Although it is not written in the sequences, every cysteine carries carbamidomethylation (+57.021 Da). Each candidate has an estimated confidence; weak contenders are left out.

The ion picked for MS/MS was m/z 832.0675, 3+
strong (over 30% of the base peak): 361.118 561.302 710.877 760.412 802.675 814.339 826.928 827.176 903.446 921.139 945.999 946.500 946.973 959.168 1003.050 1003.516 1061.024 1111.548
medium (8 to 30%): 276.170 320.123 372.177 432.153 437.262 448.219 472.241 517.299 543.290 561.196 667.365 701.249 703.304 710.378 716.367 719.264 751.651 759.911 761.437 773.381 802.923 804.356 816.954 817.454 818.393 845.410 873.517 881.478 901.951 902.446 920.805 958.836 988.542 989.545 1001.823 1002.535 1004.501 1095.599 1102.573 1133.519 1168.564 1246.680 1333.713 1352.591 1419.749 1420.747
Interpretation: SANTDLSGLGLIGSEWDRCDLSK
P(correct): 90%
Not ruled out: none
Precursor mass error: +0.0 ppm; Organism: Myxococcus xanthus; Stretches of unproven order: S1-A2, G8-L9, G10-I12, G13-K23
Peak labels:
ion	m/z
y14(2+)	818.393
y16(2+)	903.446
y17(2+)	946.973
y18(2+)	1003.516
y19(2+)	1061.024
y20(2+)	1111.548
y21(2+)	1168.564
y11	1352.591

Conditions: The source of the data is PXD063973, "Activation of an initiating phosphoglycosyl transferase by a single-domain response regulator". Biological source: Myxococcus xanthus DK 1622. Sample details: strain: DK1622 background; material: cells. Protease used: trypsin. MS instrument: Orbitrap Exploris 480 | fragmentation: HCD.